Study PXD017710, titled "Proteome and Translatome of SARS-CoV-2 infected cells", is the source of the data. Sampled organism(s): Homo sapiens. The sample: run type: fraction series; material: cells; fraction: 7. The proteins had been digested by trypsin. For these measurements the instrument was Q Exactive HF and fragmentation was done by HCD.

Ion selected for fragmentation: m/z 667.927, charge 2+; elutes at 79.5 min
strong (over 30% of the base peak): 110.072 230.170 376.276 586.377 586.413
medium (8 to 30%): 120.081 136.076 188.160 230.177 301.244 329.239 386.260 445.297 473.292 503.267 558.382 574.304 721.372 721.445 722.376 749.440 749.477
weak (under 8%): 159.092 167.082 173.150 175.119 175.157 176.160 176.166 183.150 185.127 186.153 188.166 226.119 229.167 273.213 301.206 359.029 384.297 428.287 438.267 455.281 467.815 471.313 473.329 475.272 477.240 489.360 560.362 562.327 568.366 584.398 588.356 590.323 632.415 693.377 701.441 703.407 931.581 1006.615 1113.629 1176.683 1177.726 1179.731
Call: [+229.1629]-VGSLYPIK[+229.1629]
P(correct): 0.99
Modified residues: a TMT 6/10/11-plex tag on the N-terminus and a TMT 6/10/11-plex tag on K8
Calculated mass: 1333.8375 Da
Matched intensity: 56%
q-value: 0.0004
Protein: Beta/gamma crystallin domain-containing protein 2 (CRYBG2, Q8N1P7)
Residues: 1518-1525
Taxon: Homo sapiens
Observed mass: 1333.839 Da
Order taken from the database: none
Labelled peaks: 376.276 y1; 489.360 y2; 586.413 y3; 749.477 y4; 1006.615 y7; 329.239 b1; 386.260 b2; 473.292 b3; 586.377 b4; 749.440 b5; 931.581 y6-H2O; 455.281 b3-H2O; 568.366 b4-H2O; 301.244 a1; 445.297 a3; 558.382 a4; 721.445 a5; 136.076 imm(Y); 230.170 tag ion